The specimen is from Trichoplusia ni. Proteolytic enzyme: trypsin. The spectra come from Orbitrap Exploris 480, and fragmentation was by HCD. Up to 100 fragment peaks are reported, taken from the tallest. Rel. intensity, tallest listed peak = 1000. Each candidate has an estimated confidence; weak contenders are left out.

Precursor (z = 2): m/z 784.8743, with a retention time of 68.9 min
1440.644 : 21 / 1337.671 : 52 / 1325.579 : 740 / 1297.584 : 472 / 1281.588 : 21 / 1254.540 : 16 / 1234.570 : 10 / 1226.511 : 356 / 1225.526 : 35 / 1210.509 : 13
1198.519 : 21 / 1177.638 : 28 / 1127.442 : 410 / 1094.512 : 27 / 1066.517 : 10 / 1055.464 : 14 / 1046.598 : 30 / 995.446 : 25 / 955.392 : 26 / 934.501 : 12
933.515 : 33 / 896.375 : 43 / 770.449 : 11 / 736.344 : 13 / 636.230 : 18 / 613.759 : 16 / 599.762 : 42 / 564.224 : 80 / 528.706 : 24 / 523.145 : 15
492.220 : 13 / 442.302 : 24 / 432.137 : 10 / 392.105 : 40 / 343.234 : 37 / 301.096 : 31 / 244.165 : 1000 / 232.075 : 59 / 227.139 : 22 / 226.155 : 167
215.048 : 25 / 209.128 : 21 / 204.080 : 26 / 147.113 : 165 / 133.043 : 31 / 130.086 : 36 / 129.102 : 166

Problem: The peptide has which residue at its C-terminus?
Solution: Lysine, symbol K.

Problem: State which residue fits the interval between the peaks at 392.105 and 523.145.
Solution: A gap of 131.040 fits methionine (M), residue mass 131.040.

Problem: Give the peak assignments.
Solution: 129.102: y1-18, 130.086: y1-17, 133.043: C(cam) immonium, 147.113: y1, 204.080: a2, 226.155: y2-18, 227.139: y2-17, 232.075: b2, 244.165: y2, 343.234: y3, 392.105: b3, 442.302: y4, 492.220: internal YRGD, 523.145: b4, 564.224: b9^2, 613.759: b10^2, 636.230: b5, 770.449: y7, 933.515: y8, 955.392: b7, 1046.598: y9, 1127.442: b9, 1177.638: y10, 1198.519: a10, 1226.511: b10, 1297.584: a11, 1325.579: b11, 1337.671: y11

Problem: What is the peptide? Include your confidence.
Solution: AC[Carbamidomethyl]C[Carbamidomethyl]MLYRGDVVPK (almost certain, 99%)

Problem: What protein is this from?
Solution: Tubulin alpha chain (LOC113497986, A0A2H4WW89), residues 314 to 326 (shared; other genes: 3).